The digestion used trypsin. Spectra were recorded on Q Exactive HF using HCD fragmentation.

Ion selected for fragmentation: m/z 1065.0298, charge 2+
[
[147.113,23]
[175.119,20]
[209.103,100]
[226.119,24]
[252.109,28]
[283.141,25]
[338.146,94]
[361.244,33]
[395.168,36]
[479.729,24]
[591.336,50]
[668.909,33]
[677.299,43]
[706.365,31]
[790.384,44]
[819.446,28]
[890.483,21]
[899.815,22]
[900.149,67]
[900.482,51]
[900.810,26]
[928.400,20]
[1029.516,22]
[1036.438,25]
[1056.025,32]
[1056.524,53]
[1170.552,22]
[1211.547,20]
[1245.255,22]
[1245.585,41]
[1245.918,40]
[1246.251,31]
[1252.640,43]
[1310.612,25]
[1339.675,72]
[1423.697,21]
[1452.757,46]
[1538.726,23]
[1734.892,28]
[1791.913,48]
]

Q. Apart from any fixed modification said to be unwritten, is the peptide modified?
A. No modifications to list.

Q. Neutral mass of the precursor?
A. From (m/z − 1.00728) × 2 we get 2128.045 Da.

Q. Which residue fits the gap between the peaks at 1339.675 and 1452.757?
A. Delta = 113.082; match: leucine or isoleucine (L/I) (residue mass 113.084).

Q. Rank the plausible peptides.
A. AHEGPGQLSGGTFALDTETLK
How sure: very high, 99%

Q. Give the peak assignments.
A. 147.113 [y1 +K], 361.244 [y3 +TL], 591.336 [y5 +TE], 706.365 [y6 +D], 819.446 [y7 +L], 890.483 [y8 +A], 1252.640 [y12], 1339.675 [y13 +S], 1452.757 [y14 +L], 1734.892 [y17 +PGQ], 1791.913 [y18 +G], 1029.516 [y20^2 +HE], 209.103 [b2 +AH], 338.146 [b3 +E], 395.168 [b4 +G], 677.299 [b7 +PGQ], 790.384 [b8 +L], 1310.612 [b14], 1423.697 [b15 +L], 1538.726 [b16 +D], 1056.025 [parent-18^2], 1056.524 [parent-17^2], 283.141 [int. PGQ]

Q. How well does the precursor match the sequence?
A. theoretical_mz=1065.0291; error=+0.7 ppm.

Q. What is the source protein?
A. Thiohydroximate-O-sulfate sulfur/sulfate-lyase (nitrile-forming) NSP2 (NSP2, O49326), residues 394 to 414 (shared; other genes: 2).

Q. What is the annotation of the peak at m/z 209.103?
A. Identity of m/z 209.103: b2 - the first 2 residues (AH), charge 1+.